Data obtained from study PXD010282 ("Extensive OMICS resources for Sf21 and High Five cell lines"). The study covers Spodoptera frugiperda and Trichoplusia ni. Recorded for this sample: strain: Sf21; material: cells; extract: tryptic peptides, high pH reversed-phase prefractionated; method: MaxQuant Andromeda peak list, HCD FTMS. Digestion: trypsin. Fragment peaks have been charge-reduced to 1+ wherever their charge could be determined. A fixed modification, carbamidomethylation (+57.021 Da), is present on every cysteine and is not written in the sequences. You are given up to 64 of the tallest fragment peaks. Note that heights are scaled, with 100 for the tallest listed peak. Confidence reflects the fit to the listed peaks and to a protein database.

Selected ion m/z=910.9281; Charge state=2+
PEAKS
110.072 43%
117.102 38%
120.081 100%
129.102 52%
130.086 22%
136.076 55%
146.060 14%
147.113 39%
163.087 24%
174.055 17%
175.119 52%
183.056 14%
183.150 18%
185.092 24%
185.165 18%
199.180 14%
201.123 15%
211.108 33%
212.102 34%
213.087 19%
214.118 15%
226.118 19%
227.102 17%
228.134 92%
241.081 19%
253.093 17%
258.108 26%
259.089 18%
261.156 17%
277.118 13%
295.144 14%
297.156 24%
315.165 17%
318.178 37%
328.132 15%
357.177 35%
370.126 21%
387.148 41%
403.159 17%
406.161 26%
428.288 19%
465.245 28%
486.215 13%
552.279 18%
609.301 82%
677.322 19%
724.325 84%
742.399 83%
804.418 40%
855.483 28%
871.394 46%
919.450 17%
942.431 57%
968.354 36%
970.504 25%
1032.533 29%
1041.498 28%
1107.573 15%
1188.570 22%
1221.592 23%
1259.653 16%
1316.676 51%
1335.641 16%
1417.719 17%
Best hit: VQEEFFVAFN(+0.98)GSFGNK - very strong
Protein: DNA replication licensing factor MCM3 (LOC118269633, A0A2H1WWS3) | Organism: Spodoptera frugiperda
Ions assigned: 147.113 y1, 261.156 y2, 318.178 y3, 465.245 y4, 552.279 y5, 609.301 y6, 724.325 y7, 871.394 y8, 942.431 y9, 1041.498 y10, 1188.570 y11, 1335.641 y12, 228.134 b2, 357.177 b3, 486.215 b4, 129.102 y1-18, 130.086 y1-17, 211.108 b2-17, 387.148 int QEE, 406.161 int EEF, 120.081 immonium F